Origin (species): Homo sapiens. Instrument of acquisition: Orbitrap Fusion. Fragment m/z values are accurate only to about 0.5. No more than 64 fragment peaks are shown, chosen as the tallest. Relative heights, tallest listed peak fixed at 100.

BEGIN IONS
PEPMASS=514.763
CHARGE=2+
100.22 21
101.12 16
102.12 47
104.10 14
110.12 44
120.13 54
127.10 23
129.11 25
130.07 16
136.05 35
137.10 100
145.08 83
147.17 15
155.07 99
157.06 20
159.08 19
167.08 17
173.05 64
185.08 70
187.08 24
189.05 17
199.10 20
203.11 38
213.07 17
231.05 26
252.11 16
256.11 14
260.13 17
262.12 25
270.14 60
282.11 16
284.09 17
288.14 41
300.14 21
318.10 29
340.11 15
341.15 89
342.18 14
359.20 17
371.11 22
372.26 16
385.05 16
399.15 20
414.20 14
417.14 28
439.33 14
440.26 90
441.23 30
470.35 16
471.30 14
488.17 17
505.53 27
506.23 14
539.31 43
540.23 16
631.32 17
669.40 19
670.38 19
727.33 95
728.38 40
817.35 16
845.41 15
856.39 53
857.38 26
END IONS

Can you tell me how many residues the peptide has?
Residue count: 10.

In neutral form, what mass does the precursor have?
M = (m/z − 1.00728) × 2 = 1027.511 Da.

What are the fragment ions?
imm M 104.10; y(1)-H2O 137.10; a(2) 145.08; y(1) 155.07; b(2) 173.05; y(2)-H2O 252.11; y(2) 270.14; b(3)-H2O 284.09; y(3) 341.15; b(4) 359.20; y(4) 440.26; y(4) 13C 441.23; y(5) 539.31; y(5) 13C 540.23; y(7) 727.33; y(7) 13C 728.38; y(8) 856.39; y(8) 13C 857.38

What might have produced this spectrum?
ATEGMVVADK(+8)
ID confidence: 99%